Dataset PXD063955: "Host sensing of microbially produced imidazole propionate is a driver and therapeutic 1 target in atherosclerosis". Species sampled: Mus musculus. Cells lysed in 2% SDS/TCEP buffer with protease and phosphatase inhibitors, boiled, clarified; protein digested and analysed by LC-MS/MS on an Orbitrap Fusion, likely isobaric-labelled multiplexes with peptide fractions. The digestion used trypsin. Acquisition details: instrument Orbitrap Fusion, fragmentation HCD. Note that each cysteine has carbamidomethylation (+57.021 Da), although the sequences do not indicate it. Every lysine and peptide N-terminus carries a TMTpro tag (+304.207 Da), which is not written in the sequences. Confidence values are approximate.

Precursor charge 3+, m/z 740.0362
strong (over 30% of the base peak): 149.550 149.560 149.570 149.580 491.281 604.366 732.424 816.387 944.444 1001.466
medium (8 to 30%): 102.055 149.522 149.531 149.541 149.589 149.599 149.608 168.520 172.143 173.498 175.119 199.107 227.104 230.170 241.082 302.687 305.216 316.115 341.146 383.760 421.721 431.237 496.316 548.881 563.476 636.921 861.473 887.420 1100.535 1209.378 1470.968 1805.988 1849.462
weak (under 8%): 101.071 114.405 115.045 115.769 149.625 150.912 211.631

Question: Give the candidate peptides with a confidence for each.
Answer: GELQEEGAVGGAPEETGQR [99%]

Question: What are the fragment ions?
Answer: imm Q 101.071, imm E 102.055, y1 175.119, cleaved tag 305.216, int(EEG) 316.115, b2 491.281, b3 604.366, b4 732.424, y7 816.387, b5 861.473, y8 887.420, y9 944.444, y10 1001.466, y11 1100.535